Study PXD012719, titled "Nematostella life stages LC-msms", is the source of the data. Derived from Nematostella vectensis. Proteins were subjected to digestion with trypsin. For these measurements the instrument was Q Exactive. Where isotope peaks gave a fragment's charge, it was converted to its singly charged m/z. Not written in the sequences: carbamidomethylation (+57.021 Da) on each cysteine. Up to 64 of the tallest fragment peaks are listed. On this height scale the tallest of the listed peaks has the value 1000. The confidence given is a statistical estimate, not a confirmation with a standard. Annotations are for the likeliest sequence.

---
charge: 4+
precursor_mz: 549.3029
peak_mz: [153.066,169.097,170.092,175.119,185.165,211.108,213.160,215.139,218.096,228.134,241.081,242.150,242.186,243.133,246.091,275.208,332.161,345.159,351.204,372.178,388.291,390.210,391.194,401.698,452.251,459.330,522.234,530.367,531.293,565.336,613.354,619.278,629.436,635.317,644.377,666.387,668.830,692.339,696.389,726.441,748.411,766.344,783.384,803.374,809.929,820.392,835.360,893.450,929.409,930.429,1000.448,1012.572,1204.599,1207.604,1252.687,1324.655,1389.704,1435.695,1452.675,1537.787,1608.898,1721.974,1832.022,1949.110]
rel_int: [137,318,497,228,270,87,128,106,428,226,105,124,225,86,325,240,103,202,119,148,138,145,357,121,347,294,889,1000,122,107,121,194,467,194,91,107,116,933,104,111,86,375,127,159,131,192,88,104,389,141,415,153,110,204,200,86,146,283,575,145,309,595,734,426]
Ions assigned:
- 275.208: y_2 +KK
- 388.291: y_3 +L
- 459.330: y_4 +A
- 530.367: y_5 +A
- 629.436: y_6 +V
- 1252.687: y_11
- 748.411: y_13^2 +DK
- 1608.898: y_14 +L
- 1721.974: y_15 +L
- 1949.110: y_17 +VQ
- 246.091: b_2 +NM
- 345.159: b_3 +V
- 1452.675: b_12
- 783.384: b_13^2 +I
- 1832.022: y_16-H2O
- 218.096: a_2
- 242.150: internal VAA
Sequences that fit:
- NMVQLLDKHEDEIVAALKK (almost certain)
PTMs: none | Theoretical neutral mass: 2193.1827 Da | Mass error: -0.1 ppm | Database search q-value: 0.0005 | Protein match: Aldehyde dehydrogenase domain-containing protein (NEMVEDRAFT_v1g170078, A7SFM8) | Organism: Nematostella vectensis | Observed mass: 2193.182 Da